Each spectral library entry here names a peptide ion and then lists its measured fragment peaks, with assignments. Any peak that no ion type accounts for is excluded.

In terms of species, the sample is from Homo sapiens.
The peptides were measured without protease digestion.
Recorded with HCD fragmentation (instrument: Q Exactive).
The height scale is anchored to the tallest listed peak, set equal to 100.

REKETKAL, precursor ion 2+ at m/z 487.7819
74.061 14 Imm-T
84.045 18 Imm-E-H2O
84.081 27 Imm-K-NH3
86.097 22 Imm-L/I
102.055 10 Imm-E
132.103 10 y1+
203.139 19 y2+
377.714 9 b6-H2O++
386.719 95 b6++
413.233 48 b7-H2O++
414.242 7 b3+
422.238 100 b7++
478.781 27 prec-H2O++
479.270 25 prec-NH3++
543.291 15 b4+
626.328 6 b5-H2O+
644.337 11 b5+
772.431 22 b6+
Assignment confidence: good

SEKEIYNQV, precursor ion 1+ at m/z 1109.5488
84.081 22 Imm-K-NH3
136.076 4 Imm-Y
243.109 9 internal NQ
246.144 14 y2+
278.114 5 internal YN
345.176 14 b3+
360.187 11 y3+
371.229 10 internal KEI
456.208 23 b4-H2O+
474.220 64 b4+
519.259 7 internal IYNQ
523.248 12 y4+
534.291 15 internal KEIY
559.309 16 a5+
569.294 12 b5-H2O+
587.304 100 b5+
636.335 13 y5+
722.371 18 a6+
732.358 10 b6-H2O+
750.366 68 b6+
846.403 5 b7-H2O+
847.380 24 b7-NH3+
864.408 32 b7+
876.446 5 y7-NH3+
893.470 19 y7+
974.460 8 b8-H2O+
975.442 30 b8-NH3+
992.467 40 b8+
1091.538 14 prec-H2O+
1092.524 43 prec-NH3+
Assignment confidence: firm

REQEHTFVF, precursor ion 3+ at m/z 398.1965
84.045 5 Imm-E-H2O
102.055 5 Imm-E
110.071 7 Imm-H
112.087 3 Imm-R-NH3
120.081 100 Imm-F
166.086 51 y1+
249.123 2 internal TF
286.151 15 b2+
340.659 17 b5++
382.177 45 b6-H2O++
391.183 40 b6++
455.712 16 b7-H2O++
464.717 13 b7++
514.250 3 b8++
543.252 5 b4+
680.311 6 b5+
763.343 3 b6-H2O+
781.356 3 b6+
Assignment confidence: firm

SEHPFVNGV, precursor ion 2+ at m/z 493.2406
70.066 20 Imm-P
72.081 100 Imm-V
84.045 5 Imm-E-H2O
87.056 4 Imm-N
102.055 6 Imm-E
110.072 19 Imm-H
118.086 22 y1+
120.081 7 Imm-F
175.108 15 y2+
189.087 19 a2+
217.082 20 b2+
245.128 4 internal PF
267.108 4 internal EH
271.140 4 y3-H2O+
272.123 5 y3-NH3+
336.129 6 b3-H2O+
354.140 18 b3+
376.687 4 y7-NH3++
484.235 4 prec-H2O++
598.261 11 b5+
669.338 4 a6+
697.328 11 b6+
752.365 21 y7-NH3+
811.373 5 b7+
868.391 5 b8+
Assignment confidence: firm